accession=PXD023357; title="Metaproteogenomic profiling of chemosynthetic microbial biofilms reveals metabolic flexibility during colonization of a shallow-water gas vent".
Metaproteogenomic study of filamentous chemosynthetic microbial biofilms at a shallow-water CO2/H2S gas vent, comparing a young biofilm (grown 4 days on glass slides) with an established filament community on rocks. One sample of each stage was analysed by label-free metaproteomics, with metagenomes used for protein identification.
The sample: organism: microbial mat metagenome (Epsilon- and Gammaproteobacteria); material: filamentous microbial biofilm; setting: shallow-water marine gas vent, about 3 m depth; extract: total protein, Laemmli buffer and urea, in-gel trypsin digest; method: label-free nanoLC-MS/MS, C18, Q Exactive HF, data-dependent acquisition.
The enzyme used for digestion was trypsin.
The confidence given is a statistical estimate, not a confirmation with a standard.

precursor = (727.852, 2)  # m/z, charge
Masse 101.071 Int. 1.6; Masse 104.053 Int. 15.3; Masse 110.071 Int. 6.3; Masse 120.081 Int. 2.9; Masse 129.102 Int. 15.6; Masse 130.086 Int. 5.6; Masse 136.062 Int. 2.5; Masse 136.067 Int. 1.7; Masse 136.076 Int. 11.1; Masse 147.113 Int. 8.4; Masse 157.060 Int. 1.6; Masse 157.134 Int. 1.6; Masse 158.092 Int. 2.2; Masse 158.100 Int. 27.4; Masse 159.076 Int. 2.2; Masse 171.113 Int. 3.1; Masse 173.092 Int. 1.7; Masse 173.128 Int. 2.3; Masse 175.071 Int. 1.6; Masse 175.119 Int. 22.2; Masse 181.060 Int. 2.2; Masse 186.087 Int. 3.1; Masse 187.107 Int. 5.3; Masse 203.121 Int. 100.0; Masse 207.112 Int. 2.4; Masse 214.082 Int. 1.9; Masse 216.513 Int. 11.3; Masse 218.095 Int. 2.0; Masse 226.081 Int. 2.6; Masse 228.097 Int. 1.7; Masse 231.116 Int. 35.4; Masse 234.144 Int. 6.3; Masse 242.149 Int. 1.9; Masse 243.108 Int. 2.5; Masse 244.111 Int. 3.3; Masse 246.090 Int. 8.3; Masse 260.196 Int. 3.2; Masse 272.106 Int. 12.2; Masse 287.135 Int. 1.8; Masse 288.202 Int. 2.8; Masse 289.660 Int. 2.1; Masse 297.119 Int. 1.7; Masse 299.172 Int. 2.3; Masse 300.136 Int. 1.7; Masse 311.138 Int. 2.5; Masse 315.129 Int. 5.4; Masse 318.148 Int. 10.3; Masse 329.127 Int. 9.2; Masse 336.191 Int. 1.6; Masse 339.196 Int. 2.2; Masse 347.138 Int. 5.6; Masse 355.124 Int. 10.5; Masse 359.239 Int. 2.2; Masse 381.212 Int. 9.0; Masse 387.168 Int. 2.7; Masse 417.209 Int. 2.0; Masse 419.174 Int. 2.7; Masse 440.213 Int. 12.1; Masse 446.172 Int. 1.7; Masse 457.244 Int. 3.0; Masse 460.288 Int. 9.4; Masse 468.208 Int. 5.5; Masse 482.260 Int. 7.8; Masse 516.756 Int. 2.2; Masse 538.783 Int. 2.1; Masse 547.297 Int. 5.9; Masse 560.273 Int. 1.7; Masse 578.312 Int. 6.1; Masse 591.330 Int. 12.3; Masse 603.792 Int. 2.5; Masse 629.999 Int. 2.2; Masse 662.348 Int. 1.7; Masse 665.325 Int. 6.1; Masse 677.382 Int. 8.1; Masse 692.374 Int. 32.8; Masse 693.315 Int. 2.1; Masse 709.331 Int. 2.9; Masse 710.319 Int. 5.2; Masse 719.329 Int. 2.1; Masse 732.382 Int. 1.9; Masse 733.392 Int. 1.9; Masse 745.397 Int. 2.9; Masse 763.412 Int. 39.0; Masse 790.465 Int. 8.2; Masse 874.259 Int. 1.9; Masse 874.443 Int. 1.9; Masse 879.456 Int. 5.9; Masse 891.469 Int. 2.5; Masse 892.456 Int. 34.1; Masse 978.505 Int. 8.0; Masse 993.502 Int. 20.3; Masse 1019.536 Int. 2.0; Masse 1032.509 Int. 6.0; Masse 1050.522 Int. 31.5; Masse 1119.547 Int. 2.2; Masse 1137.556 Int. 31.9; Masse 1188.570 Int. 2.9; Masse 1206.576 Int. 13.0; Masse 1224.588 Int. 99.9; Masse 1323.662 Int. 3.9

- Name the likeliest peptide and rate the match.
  {"MVSSGTEATMTAIR": 0.99}

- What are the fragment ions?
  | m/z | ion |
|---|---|
| 175.119 | y1 |
| 288.202 | y2 |
| 359.239 | y3 |
| 460.288 | y4 |
| 591.330 | y5 |
| 692.374 | y6 |
| 763.412 | y7 |
| 892.456 | y8 |
| 993.502 | y9 |
| 1050.522 | y10 |
| 1137.556 | y11 |
| 1224.588 | y12 |
| 1323.662 | y13 |
| 231.116 | b2 |
| 318.148 | b3 |
| 158.092 | y1-NH3 |
| 745.397 | y7-H2O |
| 874.443 | y8-H2O |
| 1032.509 | y10-H2O |
| 516.756 | y10-H2O^2+ |
| 1119.547 | y11-H2O |
| 560.273 | y11-H2O^2+ |
| 1206.576 | y12-H2O |
| 603.792 | y12-H2O^2+ |
| 300.136 | b3-H2O |
| 387.168 | b4-H2O |
| 203.121 | a2 |
| 157.060 | int(SS-H2O) |
| 159.076 | int(GT) |
| 173.092 | int(AT) |
| 175.071 | int(SS) |
| 187.107 | int(VS) |
| 104.053 | Imm-M |

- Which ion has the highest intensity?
  The signal at m/z 203.121 corresponds to a2, namely the first 2 residues (MV), charge 1+, minus CO.

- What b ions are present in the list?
  b2 and b3.

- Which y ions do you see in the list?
  y1, y2, y3, y4, y5, y6, y7, y8, y9, y10, y11, y12 and y13.